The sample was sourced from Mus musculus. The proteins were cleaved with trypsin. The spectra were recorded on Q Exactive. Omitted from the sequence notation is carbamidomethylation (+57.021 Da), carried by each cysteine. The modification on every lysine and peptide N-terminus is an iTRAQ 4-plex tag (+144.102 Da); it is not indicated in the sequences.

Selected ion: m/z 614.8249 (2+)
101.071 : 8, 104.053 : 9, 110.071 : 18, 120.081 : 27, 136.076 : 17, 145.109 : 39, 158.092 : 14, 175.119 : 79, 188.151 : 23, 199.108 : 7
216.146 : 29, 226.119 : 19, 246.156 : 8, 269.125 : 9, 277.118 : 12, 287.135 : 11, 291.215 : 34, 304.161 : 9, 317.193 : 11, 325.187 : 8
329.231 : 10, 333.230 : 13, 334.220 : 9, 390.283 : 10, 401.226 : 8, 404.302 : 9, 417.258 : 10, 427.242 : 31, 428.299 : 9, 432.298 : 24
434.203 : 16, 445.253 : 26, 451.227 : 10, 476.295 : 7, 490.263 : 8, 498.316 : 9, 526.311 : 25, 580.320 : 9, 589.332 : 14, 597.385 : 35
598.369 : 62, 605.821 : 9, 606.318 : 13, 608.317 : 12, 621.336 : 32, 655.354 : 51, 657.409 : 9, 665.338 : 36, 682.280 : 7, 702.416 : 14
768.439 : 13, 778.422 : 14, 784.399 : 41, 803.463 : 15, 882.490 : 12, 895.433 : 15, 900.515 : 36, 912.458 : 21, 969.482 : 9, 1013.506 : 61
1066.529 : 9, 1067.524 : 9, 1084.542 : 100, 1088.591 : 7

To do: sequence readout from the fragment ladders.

The uncharged mass of the precursor at m/z 614.8249 (2+) is 1227.635 Da.

y ladder from the C-terminus, baseline water + proton = 19.018:
y1 175.119: +156.101 = R
y2 304.161: +129.042 = E
y3 451.227: +147.066 = F
y5 621.336: +170.109 = a gap consistent with A + V, or G + L/I
y6 784.399: +163.063 = Y
y7 912.458: +128.059 = Q
y8 1013.506: +101.048 = T
Difference between MH+ and the last y ion: 215.14 = A with the terminal +144.10

b series, read from the N-terminus, starting from a proton (1.007):
b1 216.146: +215.139 = A with the terminal +144.10
b2 317.193: +101.047 = T
b3 445.253: +128.060 = Q
b4 608.317: +163.064 = Y
b5 665.338: +57.021 = G
b6 778.422: +113.084 = L/I
From: last b ion; to: whole peptide (MH+ - H2O); difference: 432.21 = a gap consistent with C(+57.02) + K(+144.10)

Calculated mass 1227.637 Da; matched peptide ATQYGIFER. The steps do not tell L from I, so the letters chosen there are not shown by the ladders.

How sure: firm
Ions assigned:
101.071: imm(Q)
120.081: imm(F)
136.076: imm(Y)
145.109: intact tag
158.092: y1-NH3
175.119: y1
188.151: a1
216.146: b1
277.118: FE internal
287.135: y2-NH3
304.161: y2
317.193: b2
417.258: a3
427.242: b3-H2O
434.203: y3-NH3
445.253: b3
451.227: y3
580.320: a4
605.821: p-H2O 2+
606.318: p-NH3 2+
608.317: b4
621.336: y5
665.338: b5
778.422: b6
784.399: y6
895.433: y7-NH3
912.458: y7
1013.506: y8